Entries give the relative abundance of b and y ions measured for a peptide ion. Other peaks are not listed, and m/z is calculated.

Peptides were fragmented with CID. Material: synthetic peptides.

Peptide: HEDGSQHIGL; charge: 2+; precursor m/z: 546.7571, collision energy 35
<peaks>
mz[396.157]=100 (b7²⁺)
mz[452.699]=94 (b8²⁺)
mz[481.210]=52 (b9²⁺)
mz[791.307]=36 (b7)
mz[382.136]=30 (b3)
mz[826.405]=28 (y8)
mz[267.109]=17 (b2)
mz[711.378]=16 (y7)
mz[654.248]=14 (b6)
mz[654.357]=14 (y6)
mz[439.157]=12 (b4)
mz[439.266]=12 (y4)
mz[955.448]=8 (y9)
mz[302.207]=6 (y3)
mz[904.391]=2 (b8)
mz[526.189]=2 (b5)
mz[189.123]=2 (y2)
mz[478.228]=1 (y9²⁺)
mz[961.412]=1 (b9)
mz[567.325]=1 (y5)
mz[284.166]=1 (y5²⁺)
mz[356.193]=1 (y7²⁺)
</peaks>

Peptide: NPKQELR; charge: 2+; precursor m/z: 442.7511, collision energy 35
<peaks>
mz[337.203]=100 (y5²⁺)
mz[385.730]=75 (y6²⁺)
mz[288.203]=64 (y2)
mz[545.304]=49 (y4)
mz[597.299]=33 (b5)
mz[673.399]=13 (y5)
mz[417.246]=12 (y3)
mz[175.119]=6 (y1)
mz[340.198]=4 (b3)
mz[710.383]=3 (b6)
mz[212.103]=3 (b2)
mz[770.452]=2 (y6)
mz[468.257]=2 (b4)
mz[355.695]=1 (b6²⁺)
mz[273.156]=1 (y4²⁺)
</peaks>

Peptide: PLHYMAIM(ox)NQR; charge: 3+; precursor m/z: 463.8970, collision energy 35
<peaks>
mz[564.256]=100 (y4)
mz[713.344]=55 (b6)
mz[417.220]=40 (y3)
mz[413.718]=36 (b7²⁺)
mz[357.176]=36 (b6²⁺)
mz[339.174]=29 (y5²⁺)
mz[487.235]=20 (b8²⁺)
mz[282.632]=17 (y4²⁺)
mz[748.377]=16 (y6)
mz[677.340]=15 (y5)
mz[321.657]=13 (b5²⁺)
mz[642.307]=12 (b5)
mz[374.692]=12 (y6²⁺)
mz[826.428]=11 (b7)
mz[511.266]=8 (b4)
mz[440.212]=6 (y7²⁺)
mz[590.273]=6 (y9²⁺)
mz[348.203]=5 (b3)
mz[521.744]=5 (y8²⁺)
mz[608.286]=4 (b10²⁺)
mz[303.178]=3 (y2)
mz[646.816]=3 (y10²⁺)
mz[175.119]=2 (y1)
mz[544.257]=2 (b9²⁺)
mz[973.463]=2 (b8)
mz[256.137]=1 (b4²⁺)
mz[879.418]=1 (y7)
mz[211.144]=1 (b2)
mz[209.114]=1 (y3²⁺)
mz[1087.506]=1 (b9)
</peaks>

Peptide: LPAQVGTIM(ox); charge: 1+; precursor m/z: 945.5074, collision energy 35
<peaks>
mz[780.461]=100 (b8)
mz[509.308]=44 (b5)
mz[536.275]=42 (y5)
mz[667.377]=35 (b7)
mz[410.240]=15 (b4)
mz[735.371]=13 (y7)
mz[664.333]=12 (y6)
mz[832.423]=12 (y8)
mz[566.330]=12 (b6)
mz[437.206]=3 (y4)
mz[380.185]=1 (y3)
mz[279.137]=1 (y2)
mz[282.181]=1 (b3)
</peaks>

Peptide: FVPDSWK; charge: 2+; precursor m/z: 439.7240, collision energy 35
<peaks>
mz[632.304]=100 (y5)
mz[247.144]=44 (b2)
mz[316.656]=18 (y5²⁺)
mz[420.224]=1 (y3)
mz[535.251]=1 (y4)
mz[459.224]=1 (b4)
mz[731.372]=1 (y6)
mz[344.197]=1 (b3)
mz[732.335]=1 (b6)
mz[147.113]=1 (y1)
mz[333.192]=1 (y2)
mz[268.129]=1 (y4²⁺)
</peaks>

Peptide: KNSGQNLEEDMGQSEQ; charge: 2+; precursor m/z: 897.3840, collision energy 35
<peaks>
mz[824.349]=100 (b15²⁺)
mz[1246.537]=73 (b11)
mz[871.427]=67 (b8)
mz[1431.617]=65 (b13)
mz[742.384]=59 (b7)
mz[1000.469]=53 (b9)
mz[1052.384]=45 (y9)
mz[1115.496]=33 (b10)
mz[794.299]=32 (y7)
mz[923.341]=31 (y8)
mz[679.272]=28 (y6)
mz[1518.649]=25 (b14)
mz[548.231]=22 (y5)
mz[1647.692]=18 (b15)
mz[363.151]=18 (y3)
mz[1279.511]=15 (y11)
mz[1303.558]=15 (b12)
mz[1165.468]=14 (y10)
mz[759.828]=12 (b14²⁺)
mz[629.300]=12 (b6)
mz[716.312]=9 (b13²⁺)
mz[515.257]=8 (b5)
mz[1464.591]=6 (y13)
mz[1551.623]=6 (y14)
mz[387.199]=3 (b4)
mz[491.210]=2 (y4)
mz[652.283]=2 (b12²⁺)
mz[1407.569]=2 (y12)
mz[623.772]=2 (b11²⁺)
mz[436.217]=2 (b8²⁺)
mz[276.119]=2 (y2)
mz[330.177]=2 (b3)
mz[500.738]=2 (b9²⁺)
mz[558.252]=1 (b10²⁺)
mz[1665.666]=1 (y15)
</peaks>

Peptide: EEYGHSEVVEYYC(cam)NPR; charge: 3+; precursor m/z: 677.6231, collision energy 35
<peaks>
mz[546.245]=100 (y4)
mz[709.309]=95 (y5)
mz[661.780]=77 (b11²⁺)
mz[872.372]=77 (y6)
mz[743.312]=51 (b12²⁺)
mz[1001.415]=39 (y7)
mz[580.249]=37 (b10²⁺)
mz[386.215]=33 (y3)
mz[501.211]=33 (y7²⁺)
mz[436.690]=32 (y6²⁺)
mz[823.327]=30 (b13²⁺)
mz[1030.448]=25 (b9)
mz[880.349]=22 (b14²⁺)
mz[515.727]=21 (b9²⁺)
mz[1159.490]=21 (b10)
mz[931.379]=20 (b8)
mz[355.158]=17 (y5²⁺)
mz[272.172]=17 (y2)
mz[550.745]=15 (y8²⁺)
mz[1322.554]=7 (b11)
mz[886.888]=5 (y14²⁺)
mz[466.193]=5 (b8²⁺)
mz[1100.483]=3 (y8)
mz[600.279]=3 (y9²⁺)
mz[832.311]=2 (b7)
mz[616.236]=2 (b5)
mz[259.092]=2 (b2)
mz[805.357]=2 (y13²⁺)
mz[928.875]=2 (b15²⁺)
mz[422.156]=2 (b3)
mz[1485.617]=1 (b12)
mz[664.801]=1 (y10²⁺)
mz[776.846]=1 (y12²⁺)
mz[703.268]=1 (b6)
mz[479.177]=1 (b4)
mz[416.659]=1 (b7²⁺)
mz[352.138]=1 (b6²⁺)
mz[1199.551]=1 (y9)
mz[1328.594]=1 (y10)
</peaks>

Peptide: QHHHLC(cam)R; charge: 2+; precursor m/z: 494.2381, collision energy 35
<peaks>
mz[722.352]=100 (y5)
mz[585.293]=37 (y4)
mz[266.125]=29 (b2)
mz[448.234]=18 (y3)
mz[361.679]=17 (y5²⁺)
mz[430.209]=14 (y6²⁺)
mz[403.184]=10 (b3)
mz[335.150]=7 (y2)
mz[175.119]=6 (y1)
mz[653.327]=4 (b5)
mz[813.357]=4 (b6)
mz[540.243]=3 (b4)
mz[407.182]=3 (b6²⁺)
mz[859.410]=1 (y6)
mz[293.150]=1 (y4²⁺)
mz[270.625]=1 (b4²⁺)
mz[327.167]=1 (b5²⁺)
</peaks>

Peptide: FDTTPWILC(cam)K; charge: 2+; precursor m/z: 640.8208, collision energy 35
<peaks>
mz[816.444]=100 (y6)
mz[1018.539]=23 (y8)
mz[420.228]=16 (y3)
mz[917.491]=14 (y7)
mz[263.103]=13 (b2)
mz[465.198]=11 (b4)
mz[408.725]=11 (y6²⁺)
mz[307.143]=7 (y2)
mz[364.150]=6 (b3)
mz[1134.529]=6 (b9)
mz[533.312]=5 (y4)
mz[861.414]=5 (b7)
mz[974.498]=4 (b8)
mz[719.391]=3 (y5)
mz[509.773]=3 (y8²⁺)
mz[1133.566]=2 (y9)
mz[748.330]=2 (b6)
mz[562.251]=2 (b5)
mz[459.249]=1 (y7²⁺)
mz[567.287]=1 (y9²⁺)
mz[360.199]=1 (y5²⁺)
</peaks>